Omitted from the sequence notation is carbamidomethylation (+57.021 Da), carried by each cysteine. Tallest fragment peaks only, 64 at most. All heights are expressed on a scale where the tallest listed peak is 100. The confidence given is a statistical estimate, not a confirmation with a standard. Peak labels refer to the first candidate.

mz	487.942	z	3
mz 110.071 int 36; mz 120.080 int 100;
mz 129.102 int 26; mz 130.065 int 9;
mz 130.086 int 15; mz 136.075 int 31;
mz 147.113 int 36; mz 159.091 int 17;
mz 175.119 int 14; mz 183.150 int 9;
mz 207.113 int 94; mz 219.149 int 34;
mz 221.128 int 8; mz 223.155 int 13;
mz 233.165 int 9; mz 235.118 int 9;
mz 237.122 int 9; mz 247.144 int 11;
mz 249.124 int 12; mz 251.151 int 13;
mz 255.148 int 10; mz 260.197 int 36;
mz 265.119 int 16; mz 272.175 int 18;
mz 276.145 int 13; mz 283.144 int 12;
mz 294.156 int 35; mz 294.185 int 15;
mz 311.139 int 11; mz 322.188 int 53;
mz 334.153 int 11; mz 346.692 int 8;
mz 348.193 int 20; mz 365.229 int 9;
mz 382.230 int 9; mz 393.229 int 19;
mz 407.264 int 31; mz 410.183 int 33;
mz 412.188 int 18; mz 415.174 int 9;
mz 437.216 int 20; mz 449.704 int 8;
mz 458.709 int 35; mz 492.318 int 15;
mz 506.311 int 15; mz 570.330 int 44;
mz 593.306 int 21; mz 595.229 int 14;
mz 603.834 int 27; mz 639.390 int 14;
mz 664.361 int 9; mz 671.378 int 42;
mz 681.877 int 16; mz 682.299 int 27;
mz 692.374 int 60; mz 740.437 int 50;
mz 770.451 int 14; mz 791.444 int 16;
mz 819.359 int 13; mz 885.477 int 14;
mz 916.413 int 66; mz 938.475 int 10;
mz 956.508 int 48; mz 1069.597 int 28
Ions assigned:
147.113,y1
260.197,y2
407.264,y3
570.330,y4
671.378,y5
770.451,y6
885.477,y7
956.508,y8
1069.597,y9
603.834,y10++
681.877,y12++
393.229,b4
506.311,b5
692.374,b7
346.692,b7++
791.444,b8
130.086,y1-NH3
129.102,a2
365.229,a4
223.155,int HI-CO
237.122,int TY-CO
251.151,int HI
265.119,int TY
283.144,int YF-CO
294.156,int GVH
311.139,int YF
322.188,int HIA
412.188,int TYF
437.216,int HIAD
110.071,Imm-H
120.080,Imm-F
136.075,Imm-Y
Peptide call: VGVHIADVTYFLK
ID confidence: 0.99
Mods: none
Formula: C70H108N16O18
Theoretical neutral mass: 1460.8028 Da
Share of listed intensity explained: 57%
Bonds covered: 11 of 12
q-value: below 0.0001
From protein: Ribosomal RNA-processing protein 44 (TGME49_261050, S8GLW0)
Precursor neutral mass: 1460.804 Da
Residues whose order the peaks leave open: G2-V3

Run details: Species sampled: Toxoplasma gondii ME49. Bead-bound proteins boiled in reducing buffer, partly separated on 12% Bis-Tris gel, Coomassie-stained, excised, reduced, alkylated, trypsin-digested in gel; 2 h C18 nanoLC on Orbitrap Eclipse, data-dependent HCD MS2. Sample details: strain: ME49; extract: in-gel tryptic digest. Cleavage enzyme: trypsin. Instrument used: Orbitrap Eclipse.